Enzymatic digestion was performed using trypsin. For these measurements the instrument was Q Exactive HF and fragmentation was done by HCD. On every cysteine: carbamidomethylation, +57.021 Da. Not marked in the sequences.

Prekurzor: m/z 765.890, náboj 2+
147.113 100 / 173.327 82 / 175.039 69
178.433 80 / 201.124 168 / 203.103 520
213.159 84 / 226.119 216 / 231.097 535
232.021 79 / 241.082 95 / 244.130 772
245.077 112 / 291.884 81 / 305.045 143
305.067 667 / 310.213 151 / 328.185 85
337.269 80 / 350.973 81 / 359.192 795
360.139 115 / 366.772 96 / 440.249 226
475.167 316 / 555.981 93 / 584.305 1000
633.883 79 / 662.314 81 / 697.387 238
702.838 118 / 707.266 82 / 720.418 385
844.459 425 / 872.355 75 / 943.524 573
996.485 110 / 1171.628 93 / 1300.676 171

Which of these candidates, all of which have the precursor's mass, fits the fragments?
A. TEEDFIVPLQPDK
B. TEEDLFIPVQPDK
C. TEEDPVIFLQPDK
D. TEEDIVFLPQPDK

D (TEEDIVFLPQPDK). The counts of b and y ions that match are 8 for A, 8 for B, 7 for C and 11 for D.

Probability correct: 99%
Identified fragments: y1 (147.113), a2 (203.103), internal-IV (213.159), internal-PQ (226.119), b2 (231.097), y2-H2O (244.130), internal-ED (245.077), internal-DIV (328.185), y3 (359.192), b3 (360.139), b4 (475.167), y5 (584.305), y6 (697.387), y7 (844.459), y8 (943.524), y10 (1171.628), y11 (1300.676)